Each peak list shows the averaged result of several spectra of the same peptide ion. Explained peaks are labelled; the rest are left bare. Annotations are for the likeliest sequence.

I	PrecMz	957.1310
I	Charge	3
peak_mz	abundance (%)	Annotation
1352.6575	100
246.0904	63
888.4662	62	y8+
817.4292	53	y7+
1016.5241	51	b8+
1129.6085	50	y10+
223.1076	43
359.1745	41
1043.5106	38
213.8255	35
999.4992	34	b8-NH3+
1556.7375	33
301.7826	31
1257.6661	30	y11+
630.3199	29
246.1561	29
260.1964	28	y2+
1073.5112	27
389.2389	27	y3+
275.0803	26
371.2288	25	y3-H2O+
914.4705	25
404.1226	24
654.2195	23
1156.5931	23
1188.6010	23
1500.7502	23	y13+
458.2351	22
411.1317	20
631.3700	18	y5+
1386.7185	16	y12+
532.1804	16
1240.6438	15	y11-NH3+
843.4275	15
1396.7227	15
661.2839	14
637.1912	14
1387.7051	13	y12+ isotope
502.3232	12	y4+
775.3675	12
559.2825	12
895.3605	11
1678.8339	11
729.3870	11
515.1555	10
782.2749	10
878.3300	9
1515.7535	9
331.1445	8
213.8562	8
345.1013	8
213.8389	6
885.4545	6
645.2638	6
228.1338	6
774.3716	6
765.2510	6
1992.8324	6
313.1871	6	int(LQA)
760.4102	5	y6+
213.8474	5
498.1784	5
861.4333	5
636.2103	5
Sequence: QNVRQQVYSYCNEQLQAGEEIELK
P(correct): 99%
Mods: none | Elemental formula: C122H193N35O43S | Theoretical neutral mass: 2868.3712 Da | Share of listed intensity explained: 34% | Protein match: Nucleoid-associated protein YejK (yejK, P33920) | Protein positions: 220-243 | Organism: Escherichia coli | Residues the ladder does not order: Q1-Y8, S9-C11, L15-Q16, L23-K24

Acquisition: Taxonomy: Escherichia coli. Fragmentation was done with HCD.